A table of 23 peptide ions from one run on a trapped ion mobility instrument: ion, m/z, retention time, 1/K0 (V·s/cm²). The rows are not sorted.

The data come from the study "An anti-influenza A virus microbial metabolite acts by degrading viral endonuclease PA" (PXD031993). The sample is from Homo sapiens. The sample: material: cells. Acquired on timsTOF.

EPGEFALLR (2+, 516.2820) RT 50.7 min; 1/K0 = 0.866
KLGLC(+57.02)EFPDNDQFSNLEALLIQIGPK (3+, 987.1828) RT 89.1 min; 1/K0 = 1.042
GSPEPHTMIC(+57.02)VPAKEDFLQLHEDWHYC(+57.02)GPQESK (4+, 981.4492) RT 55.9 min; 1/K0 = 1.082
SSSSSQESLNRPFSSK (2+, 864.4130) RT 14.9 min; 1/K0 = 1.124
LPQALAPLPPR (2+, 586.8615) RT 46.8 min; 1/K0 = 0.940
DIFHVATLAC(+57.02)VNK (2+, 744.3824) RT 56.9 min; 1/K0 = 1.024
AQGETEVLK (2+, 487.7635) RT 12.3 min; 1/K0 = 0.851
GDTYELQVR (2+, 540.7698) RT 26.8 min; 1/K0 = 0.872
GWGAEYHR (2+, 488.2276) RT 12.7 min; 1/K0 = 0.835
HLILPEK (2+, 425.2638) RT 19.1 min; 1/K0 = 0.861
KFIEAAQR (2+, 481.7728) RT 9.3 min; 1/K0 = 0.838
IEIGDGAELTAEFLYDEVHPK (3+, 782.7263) RT 81.7 min; 1/K0 = 1.067
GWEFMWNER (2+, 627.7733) RT 65.8 min; 1/K0 = 0.914
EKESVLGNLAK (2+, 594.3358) RT 24.2 min; 1/K0 = 0.921
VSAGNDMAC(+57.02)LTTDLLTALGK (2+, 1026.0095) RT 88.6 min; 1/K0 = 1.224
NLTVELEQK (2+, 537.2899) RT 30.7 min; 1/K0 = 0.892
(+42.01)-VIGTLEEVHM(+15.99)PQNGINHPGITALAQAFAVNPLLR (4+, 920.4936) RT 79.0 min; 1/K0 = 1.007
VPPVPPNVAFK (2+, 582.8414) RT 45.2 min; 1/K0 = 0.883
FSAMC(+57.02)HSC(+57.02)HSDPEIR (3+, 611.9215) RT 14.0 min; 1/K0 = 0.885
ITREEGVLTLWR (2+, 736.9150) RT 52.3 min; 1/K0 = 1.020
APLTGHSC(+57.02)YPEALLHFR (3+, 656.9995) RT 50.4 min; 1/K0 = 0.942
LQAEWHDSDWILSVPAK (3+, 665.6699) RT 64.4 min; 1/K0 = 0.870
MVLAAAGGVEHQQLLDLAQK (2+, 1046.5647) RT 55.7 min; 1/K0 = 1.334